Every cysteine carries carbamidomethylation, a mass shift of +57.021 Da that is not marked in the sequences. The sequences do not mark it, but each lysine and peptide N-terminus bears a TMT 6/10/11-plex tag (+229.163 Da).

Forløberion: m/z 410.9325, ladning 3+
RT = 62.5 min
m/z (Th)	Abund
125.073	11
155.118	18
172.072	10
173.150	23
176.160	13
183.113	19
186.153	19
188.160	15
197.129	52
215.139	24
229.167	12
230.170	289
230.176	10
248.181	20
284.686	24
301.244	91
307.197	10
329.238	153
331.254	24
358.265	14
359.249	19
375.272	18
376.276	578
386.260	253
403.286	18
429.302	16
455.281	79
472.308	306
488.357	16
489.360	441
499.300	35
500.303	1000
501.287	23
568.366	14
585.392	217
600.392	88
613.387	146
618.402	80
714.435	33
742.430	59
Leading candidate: VGNIEIK - 99%
Modifications: only the fixed ones | Calculated mass: 1229.7749 Da | Precursor error: +0.6 ppm | Intensity explained: 88% | Bond coverage: 6 of 6 | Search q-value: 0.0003 | Source protein: Actin-related protein 2 (ACTR2, P61160) | Protein positions: 47-53 | Organism: Homo sapiens | Neutral mass: 1229.776 Da | Stretches of unproven order: none
Fragment matches: {"internal-GN": 172.072, "cleaved tag": 230.170, "a1": 301.244, "b1": 329.238, "a2": 358.265, "y1-NH3": 359.249, "y1": 376.276, "b2": 386.260, "a3": 472.308, "y2": 489.360, "b3": 500.303, "a4": 585.392, "y3-H2O": 600.392, "b4": 613.387, "y3": 618.402, "a5": 714.435, "b5": 742.430}

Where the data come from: The sample was obtained from Homo sapiens. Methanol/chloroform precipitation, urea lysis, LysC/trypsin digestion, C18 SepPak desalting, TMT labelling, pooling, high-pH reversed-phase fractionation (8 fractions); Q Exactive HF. Sample conditions: run type: fraction series; material: cells; fraction: 5. Peptides were produced with trypsin as the protease. Spectra were acquired by HCD fragmentation; the instrument was Q Exactive HF.